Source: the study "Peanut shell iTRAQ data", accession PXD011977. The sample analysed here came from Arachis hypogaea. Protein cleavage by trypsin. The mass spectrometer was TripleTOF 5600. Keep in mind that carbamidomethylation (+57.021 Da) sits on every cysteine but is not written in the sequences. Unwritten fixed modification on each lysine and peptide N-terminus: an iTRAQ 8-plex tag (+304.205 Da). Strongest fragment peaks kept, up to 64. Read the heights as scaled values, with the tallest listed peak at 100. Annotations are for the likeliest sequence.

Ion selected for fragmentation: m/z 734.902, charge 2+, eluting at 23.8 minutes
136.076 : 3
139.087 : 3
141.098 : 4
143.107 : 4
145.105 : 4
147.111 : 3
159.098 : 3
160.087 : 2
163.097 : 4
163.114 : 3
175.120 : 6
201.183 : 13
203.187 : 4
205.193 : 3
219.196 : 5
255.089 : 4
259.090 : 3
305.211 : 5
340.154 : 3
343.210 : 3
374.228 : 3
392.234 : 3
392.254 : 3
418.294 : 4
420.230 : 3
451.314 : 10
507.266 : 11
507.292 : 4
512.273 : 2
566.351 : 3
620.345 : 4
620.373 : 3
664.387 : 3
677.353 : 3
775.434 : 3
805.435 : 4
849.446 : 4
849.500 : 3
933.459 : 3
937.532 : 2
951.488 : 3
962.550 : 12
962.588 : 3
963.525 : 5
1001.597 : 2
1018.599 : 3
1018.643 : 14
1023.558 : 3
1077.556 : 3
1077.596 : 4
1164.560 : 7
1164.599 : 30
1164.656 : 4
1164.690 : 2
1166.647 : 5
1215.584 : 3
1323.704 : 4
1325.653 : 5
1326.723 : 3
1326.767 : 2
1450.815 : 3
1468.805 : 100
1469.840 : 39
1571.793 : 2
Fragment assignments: 175.120: y1+; 664.387: y6+; 849.446: y8+; 962.550: y9+; 1077.556: y10+; 507.266: b2+; 620.345: b3+; 805.435: b5+; 1023.558: b7+; 1164.599: b9-NH3+; 1468.805: p+; 305.211: tag ion
Candidates, best first:
1. SDIGQFAASIR (confident, 99%)
Chemical formula: C57[13C]7H105N18[15N]O20; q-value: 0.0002; Organism: Arachis hypogaea; Residues whose order the peaks leave open: G4-Q5, F6-A7, A8-I10